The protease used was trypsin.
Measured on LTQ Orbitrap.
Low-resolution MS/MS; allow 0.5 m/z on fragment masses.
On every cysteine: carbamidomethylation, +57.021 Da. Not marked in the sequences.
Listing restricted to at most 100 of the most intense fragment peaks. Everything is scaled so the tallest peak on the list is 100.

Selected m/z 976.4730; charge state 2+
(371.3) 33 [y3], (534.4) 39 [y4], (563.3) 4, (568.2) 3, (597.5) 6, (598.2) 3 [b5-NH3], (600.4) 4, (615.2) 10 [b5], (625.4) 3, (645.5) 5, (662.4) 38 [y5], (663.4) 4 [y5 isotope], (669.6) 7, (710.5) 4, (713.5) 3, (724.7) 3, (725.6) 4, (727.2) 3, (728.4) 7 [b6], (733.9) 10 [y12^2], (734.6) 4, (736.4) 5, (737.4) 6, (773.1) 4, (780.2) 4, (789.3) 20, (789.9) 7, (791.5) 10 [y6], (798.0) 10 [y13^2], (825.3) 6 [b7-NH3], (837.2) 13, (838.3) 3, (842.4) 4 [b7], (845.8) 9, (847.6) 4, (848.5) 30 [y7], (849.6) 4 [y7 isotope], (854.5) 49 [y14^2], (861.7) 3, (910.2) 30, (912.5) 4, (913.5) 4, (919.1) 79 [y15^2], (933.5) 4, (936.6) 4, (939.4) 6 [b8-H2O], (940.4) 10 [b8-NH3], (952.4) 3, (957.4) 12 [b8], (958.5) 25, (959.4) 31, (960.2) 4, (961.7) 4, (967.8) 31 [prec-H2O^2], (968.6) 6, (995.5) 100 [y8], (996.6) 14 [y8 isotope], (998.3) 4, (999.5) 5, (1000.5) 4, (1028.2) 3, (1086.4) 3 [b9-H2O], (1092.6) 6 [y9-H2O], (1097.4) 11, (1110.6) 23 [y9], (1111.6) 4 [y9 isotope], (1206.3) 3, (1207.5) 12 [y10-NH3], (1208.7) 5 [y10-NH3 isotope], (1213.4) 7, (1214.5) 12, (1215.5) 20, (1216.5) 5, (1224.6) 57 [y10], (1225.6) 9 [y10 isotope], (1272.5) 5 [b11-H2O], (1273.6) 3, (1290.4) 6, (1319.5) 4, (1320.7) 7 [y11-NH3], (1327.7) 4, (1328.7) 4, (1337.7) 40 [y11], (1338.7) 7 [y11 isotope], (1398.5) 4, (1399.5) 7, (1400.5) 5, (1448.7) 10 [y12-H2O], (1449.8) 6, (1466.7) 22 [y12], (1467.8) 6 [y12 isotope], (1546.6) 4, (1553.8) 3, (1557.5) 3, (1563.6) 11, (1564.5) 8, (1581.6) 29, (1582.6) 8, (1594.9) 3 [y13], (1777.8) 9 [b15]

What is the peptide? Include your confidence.
DELQELNDFGEKYPVR (99%)

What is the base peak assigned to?
Peak at m/z 995.5, assigned y8: the last 8 residues (FGEKYPVR), charge 1+.